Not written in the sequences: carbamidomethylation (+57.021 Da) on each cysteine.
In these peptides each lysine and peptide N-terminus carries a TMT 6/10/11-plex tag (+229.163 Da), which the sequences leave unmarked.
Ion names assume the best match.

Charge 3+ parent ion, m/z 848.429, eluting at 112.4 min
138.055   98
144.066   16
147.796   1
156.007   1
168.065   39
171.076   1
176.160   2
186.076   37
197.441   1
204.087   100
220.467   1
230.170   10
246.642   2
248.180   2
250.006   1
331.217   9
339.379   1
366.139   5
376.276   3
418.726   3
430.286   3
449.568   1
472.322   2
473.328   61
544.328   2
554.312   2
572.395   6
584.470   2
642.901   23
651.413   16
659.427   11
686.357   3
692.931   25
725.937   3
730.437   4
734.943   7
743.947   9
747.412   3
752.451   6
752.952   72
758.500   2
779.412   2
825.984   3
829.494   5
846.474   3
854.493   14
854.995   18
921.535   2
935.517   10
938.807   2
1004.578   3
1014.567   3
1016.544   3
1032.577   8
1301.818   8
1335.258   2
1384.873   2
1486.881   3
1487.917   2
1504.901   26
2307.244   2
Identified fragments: 204.087 (HexNAc oxonium); 138.055 (HexNAc fragment oxonium); 752.952 (Y1(2+)); 473.328 (y2); 168.065 (HexNAc-2H2O oxonium); 186.076 (HexNAc-H2O oxonium); 1504.901 (Y1); 854.995 (Y2(2+) 13C); 651.413 (Y0(2+)); 144.066 (HexNAc fragment oxonium); 854.493 (Y2(2+)); 659.427 (y4); 230.170 (whole tag); 935.517 (Y3(2+)); 331.217 (b1); 1301.818 (Y0); 572.395 (y3); 366.139 (HexHexNAc oxonium); 829.494 (b6); 376.276 (y1); 1016.544 (Y4(2+)); 825.984 (Y1+Fuc(2+)); 430.286 (b2); 544.328 (b3); 758.500 (y5)
Call: TVN[Glycan:HexNAc3Hex3Fuc1]VSVPK (confidence 90%)
Theoretical neutral mass: 2542.2665 Da | Explained intensity: 81% | Bond coverage: 7 of 7 | From protein: Lipid scramblase CLPTM1L (CLPTM1L, Q96KA5) | Location: 89-96 | Organism: Homo sapiens | Neutral mass: 2542.265 Da | Stretches of unproven order: none

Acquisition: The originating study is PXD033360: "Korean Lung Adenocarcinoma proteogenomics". The sample is from Homo sapiens. The digestion used trypsin. Acquired on Q Exactive with HCD.